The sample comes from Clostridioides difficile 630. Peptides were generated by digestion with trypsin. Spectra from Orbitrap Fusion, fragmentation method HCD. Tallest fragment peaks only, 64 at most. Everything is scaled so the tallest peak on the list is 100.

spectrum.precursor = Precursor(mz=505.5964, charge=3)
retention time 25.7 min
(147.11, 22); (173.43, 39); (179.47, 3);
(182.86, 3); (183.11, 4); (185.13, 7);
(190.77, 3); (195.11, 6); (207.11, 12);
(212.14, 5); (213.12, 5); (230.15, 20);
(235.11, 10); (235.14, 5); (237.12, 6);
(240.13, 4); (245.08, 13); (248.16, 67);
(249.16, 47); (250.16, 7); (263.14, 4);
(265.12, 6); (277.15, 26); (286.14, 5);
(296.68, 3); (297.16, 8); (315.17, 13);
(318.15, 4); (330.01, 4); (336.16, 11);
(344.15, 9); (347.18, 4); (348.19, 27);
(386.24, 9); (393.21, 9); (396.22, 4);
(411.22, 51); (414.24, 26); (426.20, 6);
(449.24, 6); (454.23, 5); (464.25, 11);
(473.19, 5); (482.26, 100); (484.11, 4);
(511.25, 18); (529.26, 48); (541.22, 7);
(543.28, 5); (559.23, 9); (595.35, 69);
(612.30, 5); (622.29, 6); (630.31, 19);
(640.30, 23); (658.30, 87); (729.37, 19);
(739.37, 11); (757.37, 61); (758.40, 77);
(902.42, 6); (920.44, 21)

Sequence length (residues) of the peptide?
It contains 13 residues.

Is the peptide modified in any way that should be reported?
No, there is none to report.

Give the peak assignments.
147.11 (y1), 185.13 (int IA), 207.11 (int AY-CO), 230.15 (y2-H2O), 235.11 (int AY), 235.14 (int VY-CO), 237.12 (int YT-CO), 245.08 (int DE), 248.16 (y2), 249.16 (int YI-CO), 263.14 (int VY), 265.12 (int YT), 277.15 (int YI), 286.14 (int GEV), 297.16 (b3-H2O), 315.17 (b3), 318.15 (int AYT-H2O), 336.16 (int AYT), 344.15 (int EVD), 348.19 (int YIA), 386.24 (a4), 393.21 (y3-H2O), 396.22 (b4-H2O), 411.22 (y3), 414.24 (b4), 449.24 (int IAYT), 464.25 (y4-H2O), 473.19 (int EVDE), 482.26 (y4), 511.25 (b5-H2O), 529.26 (b5), 595.35 (y5), 640.30 (b6-H2O), 658.30 (b6), 729.37 (a7), 739.37 (b7-H2O), 757.37 (b7), 758.40 (y6), 902.42 (b8-H2O), 920.44 (b8)

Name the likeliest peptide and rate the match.
KGEVDEVYIAYTK 0.99

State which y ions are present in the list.
y1, y2, y3, y4, y5 and y6.

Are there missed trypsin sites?
1 altogether: after K1.